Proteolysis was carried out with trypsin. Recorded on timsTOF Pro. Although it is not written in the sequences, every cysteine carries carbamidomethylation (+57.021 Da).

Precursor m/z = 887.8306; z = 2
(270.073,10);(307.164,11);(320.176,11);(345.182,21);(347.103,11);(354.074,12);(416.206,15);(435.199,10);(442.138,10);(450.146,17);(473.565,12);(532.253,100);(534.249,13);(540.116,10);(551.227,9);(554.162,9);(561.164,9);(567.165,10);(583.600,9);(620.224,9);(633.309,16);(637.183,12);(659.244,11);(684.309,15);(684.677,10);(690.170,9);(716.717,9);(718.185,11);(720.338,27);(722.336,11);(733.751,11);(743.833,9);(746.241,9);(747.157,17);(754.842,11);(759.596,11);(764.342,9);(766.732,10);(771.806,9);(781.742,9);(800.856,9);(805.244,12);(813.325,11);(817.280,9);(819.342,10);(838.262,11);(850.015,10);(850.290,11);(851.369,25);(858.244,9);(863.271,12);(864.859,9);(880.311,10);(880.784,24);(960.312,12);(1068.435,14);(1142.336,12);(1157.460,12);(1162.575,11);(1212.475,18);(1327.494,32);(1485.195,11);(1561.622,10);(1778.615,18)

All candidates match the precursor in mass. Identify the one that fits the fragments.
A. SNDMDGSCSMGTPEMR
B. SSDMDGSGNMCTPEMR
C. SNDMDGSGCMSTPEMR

It's C: SNDMDGSGCMSTPEMR.

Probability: 99%
What each peak is:
435.199,y3
532.253,y4
633.309,y5
720.338,y6
851.369,y7
1068.435,y9
1212.475,y11
1327.494,y12
1142.336,b11
746.241,b8-H2O